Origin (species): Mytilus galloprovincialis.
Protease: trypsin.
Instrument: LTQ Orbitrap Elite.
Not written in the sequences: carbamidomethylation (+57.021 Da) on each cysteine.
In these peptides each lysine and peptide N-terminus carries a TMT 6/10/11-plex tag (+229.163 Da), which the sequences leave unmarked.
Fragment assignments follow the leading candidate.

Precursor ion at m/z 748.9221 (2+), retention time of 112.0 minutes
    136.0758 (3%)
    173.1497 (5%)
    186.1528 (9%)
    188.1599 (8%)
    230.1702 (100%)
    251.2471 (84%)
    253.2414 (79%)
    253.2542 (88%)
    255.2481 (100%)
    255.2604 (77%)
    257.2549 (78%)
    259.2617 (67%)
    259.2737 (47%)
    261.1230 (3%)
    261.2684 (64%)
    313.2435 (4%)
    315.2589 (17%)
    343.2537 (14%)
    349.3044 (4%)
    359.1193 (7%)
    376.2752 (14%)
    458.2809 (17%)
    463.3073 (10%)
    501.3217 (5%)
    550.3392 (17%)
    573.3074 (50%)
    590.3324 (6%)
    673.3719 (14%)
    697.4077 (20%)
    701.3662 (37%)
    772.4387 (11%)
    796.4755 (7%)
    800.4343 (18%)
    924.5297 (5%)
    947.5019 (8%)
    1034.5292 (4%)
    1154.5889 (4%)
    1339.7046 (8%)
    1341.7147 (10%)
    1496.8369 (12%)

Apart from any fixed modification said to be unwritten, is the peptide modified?
No modification to report.

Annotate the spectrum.
376.2752	y_1
463.3073	y_2
550.3392	y_3
697.4077	y_4
796.4755	y_5
924.5297	y_6
1154.5889	y_8
343.2537	b_1
458.2809	b_2
573.3074	b_3
701.3662	b_4
800.4343	b_5
947.5019	b_6
1034.5292	b_7
315.2589	a_1
673.3719	a_4
772.4387	a_5
1496.8369	precursor
359.1193	internal-DDQ
230.1702	tag ion

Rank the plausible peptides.
IDDQVFSSK
Reliability: 99%

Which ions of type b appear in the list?
b1, b2, b3, b4, b5, b6 and b7.

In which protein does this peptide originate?
Obscurin-RhoGEF (MGAL_10B050380, A0A8B6D3Z8), residues 1334 to 1342.

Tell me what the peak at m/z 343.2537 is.
The identity of the m/z 343.2537 peak is b_1: the first residue (I), charge 1+.